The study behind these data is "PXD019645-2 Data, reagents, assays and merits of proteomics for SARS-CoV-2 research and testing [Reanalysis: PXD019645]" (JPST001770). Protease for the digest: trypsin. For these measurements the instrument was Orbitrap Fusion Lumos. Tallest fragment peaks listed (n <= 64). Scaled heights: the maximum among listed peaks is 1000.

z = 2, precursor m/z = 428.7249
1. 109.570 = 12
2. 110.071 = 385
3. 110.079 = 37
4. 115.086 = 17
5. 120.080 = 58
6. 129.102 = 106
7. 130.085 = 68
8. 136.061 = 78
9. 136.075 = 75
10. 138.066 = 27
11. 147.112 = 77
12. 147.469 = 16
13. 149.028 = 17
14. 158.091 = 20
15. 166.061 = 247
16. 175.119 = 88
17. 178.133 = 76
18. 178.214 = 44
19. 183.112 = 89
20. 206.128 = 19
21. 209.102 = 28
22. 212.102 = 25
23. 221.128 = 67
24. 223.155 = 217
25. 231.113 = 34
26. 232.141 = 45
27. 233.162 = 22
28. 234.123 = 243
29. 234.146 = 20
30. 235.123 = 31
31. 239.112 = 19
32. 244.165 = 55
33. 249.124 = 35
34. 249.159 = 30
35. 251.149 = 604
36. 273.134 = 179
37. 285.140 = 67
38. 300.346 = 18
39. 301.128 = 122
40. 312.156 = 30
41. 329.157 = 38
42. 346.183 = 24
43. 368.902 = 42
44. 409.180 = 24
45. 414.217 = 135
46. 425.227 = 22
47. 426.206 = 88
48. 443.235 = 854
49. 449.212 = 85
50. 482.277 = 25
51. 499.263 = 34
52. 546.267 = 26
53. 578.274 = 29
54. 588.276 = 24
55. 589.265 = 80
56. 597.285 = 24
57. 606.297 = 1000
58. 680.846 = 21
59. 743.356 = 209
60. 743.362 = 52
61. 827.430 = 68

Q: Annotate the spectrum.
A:
- imm. H, 110.071
- imm. Y, 136.075
- y1-NH3, 158.091
- y1, 175.119
- internal PN, 212.102
- a2, 223.155
- y2, 232.141
- b2, 251.149
- internal HY-CO, 273.134
- internal HY, 301.128
- y3-NH3, 329.157
- y3, 346.183
- b3, 414.217
- y4-H2O, 425.227
- y4-NH3, 426.206
- y4, 443.235
- y5, 606.297
- y6, 743.356

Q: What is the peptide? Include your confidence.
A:
- LHYPNGR (near certain, 99%)